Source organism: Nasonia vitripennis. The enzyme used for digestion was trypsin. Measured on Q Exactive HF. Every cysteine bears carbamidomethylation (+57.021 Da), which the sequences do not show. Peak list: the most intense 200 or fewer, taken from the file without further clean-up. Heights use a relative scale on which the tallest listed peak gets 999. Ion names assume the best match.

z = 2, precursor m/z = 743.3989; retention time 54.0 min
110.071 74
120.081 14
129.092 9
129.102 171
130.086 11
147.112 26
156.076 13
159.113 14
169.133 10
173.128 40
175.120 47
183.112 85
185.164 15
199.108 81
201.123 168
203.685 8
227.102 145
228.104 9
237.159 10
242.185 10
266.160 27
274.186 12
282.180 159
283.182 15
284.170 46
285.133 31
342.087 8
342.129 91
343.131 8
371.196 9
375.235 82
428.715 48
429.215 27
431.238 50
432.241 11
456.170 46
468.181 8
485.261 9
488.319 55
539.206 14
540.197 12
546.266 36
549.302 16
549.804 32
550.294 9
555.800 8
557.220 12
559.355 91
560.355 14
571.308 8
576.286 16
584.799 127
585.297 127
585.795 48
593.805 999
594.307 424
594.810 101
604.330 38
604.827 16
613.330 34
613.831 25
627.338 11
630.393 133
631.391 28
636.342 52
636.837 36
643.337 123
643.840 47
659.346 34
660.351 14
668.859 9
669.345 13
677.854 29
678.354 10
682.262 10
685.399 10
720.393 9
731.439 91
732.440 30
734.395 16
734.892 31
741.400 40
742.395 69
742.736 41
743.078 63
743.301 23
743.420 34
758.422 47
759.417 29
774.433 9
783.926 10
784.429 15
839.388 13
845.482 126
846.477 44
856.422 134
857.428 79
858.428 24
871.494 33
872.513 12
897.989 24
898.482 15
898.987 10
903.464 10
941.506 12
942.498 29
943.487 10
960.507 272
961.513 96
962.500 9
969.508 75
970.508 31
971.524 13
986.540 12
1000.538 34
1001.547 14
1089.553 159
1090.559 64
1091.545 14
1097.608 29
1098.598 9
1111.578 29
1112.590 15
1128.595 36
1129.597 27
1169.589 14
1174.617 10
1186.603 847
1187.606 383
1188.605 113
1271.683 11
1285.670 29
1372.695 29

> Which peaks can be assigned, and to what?
* 175.120 = y1 +R
* 274.186 = y2 +V
* 375.235 = y3 +T
* 488.319 = y4 +L
* 559.355 = y5 +A
* 630.393 = y6 +A
* 731.439 = y7 +T
* 845.482 = y8 +N
* 960.507 = y9 +D
* 1089.553 = y10 +E
* 1186.603 = y11 +P
* 593.805 = y11^2
* 1285.670 = y12 +V
* 643.337 = y12^2
* 1372.695 = y13 +S
* 201.123 = b2 +IS
* 942.498 = y9-H2O
* 943.487 = y9-NH3
* 1169.589 = y11-NH3
* 584.799 = y11-H2O^2
* 677.854 = y13-H2O^2
* 183.112 = b2-H2O
* 282.180 = b3-H2O
* 173.128 = a2
* 734.395 = precursor-H2O^2
* 734.892 = precursor-NH3^2
* 199.108 = int(PE-CO)
* 227.102 = int(PE)
* 342.129 = int(PED)
* 456.170 = int(PEDN)
* 557.220 = int(PEDNT)
* 228.104 = int(PE) M+1
* 283.182 = b3-H2O M+1
* 343.131 = int(PED) M+1
* 560.355 = y5 M+1
* 585.297 = y11-H2O^2 M+1
* 585.795 = y11-H2O^2 M+2
* 594.307 = y11^2 M+1
* 594.810 = y11^2 M+2
* 631.391 = y6 M+1
* 643.840 = y12^2 M+1
* 678.354 = y13-H2O^2 M+1
* 732.440 = y7 M+1
* 961.513 = y9 M+1
* 1090.559 = y10 M+1
* 1187.606 = y11 M+1
* 1188.605 = y11 M+2

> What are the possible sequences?
1. ISVPEDNTAALTVR, probability 0.99

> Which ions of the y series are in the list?
y1, y2, y3, y4, y5, y6, y7, y8, y9, y10, y11, y12 and y13.

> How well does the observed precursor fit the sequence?
Calculated m/z 743.3990 implies an error of -0.2 ppm.

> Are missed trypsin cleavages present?
Missed sites: 0.

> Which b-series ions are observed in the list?
b2.